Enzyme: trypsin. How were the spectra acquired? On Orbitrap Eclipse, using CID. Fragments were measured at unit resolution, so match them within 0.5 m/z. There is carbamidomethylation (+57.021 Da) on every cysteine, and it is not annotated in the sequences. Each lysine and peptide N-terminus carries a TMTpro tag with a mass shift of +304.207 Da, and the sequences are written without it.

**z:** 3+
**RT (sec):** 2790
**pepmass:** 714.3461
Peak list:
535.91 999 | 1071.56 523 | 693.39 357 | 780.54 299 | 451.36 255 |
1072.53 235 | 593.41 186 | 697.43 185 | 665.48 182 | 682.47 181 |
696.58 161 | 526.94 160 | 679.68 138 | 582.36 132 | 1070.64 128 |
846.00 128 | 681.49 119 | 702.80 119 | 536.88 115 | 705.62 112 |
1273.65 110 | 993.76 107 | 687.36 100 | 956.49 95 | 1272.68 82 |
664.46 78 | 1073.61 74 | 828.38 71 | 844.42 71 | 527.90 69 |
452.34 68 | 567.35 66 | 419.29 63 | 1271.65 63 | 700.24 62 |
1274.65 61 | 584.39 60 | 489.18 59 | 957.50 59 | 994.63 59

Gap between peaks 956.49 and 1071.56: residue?
The peaks are 115.07 apart, matching aspartate (D) with residue mass 115.03.

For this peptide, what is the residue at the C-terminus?
Lysine, symbol K.

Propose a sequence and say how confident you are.
YVNM[+15.9949]QDPEM[+15.9949]DMK (0.99)

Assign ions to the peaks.
y1 451.36 | y1 M+1 452.34 | y6-H2O++ 526.94 | y6++ 535.91 | b2 567.35 | y2 582.36 | y7-H2O++ 584.39 | y7++ 593.41 | b3-NH3 664.46 | b3 681.49 | y3 697.43 | b10++ 780.54 | y4 844.42 | b11++ 846.00 | b5 956.49 | b5 M+1 957.50 | y6 1070.64 | b6 1071.56 | b6 M+1 1072.53

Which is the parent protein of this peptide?
NADH dehydrogenase [ubiquinone] iron-sulfur protein 8, mitochondrial (NDUFS8, O00217), residues 38 to 49.

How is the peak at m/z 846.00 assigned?
That's b11++ at m/z 846.00, in other words the first 11 residues (YVNMQDPEMDM), charge 2+.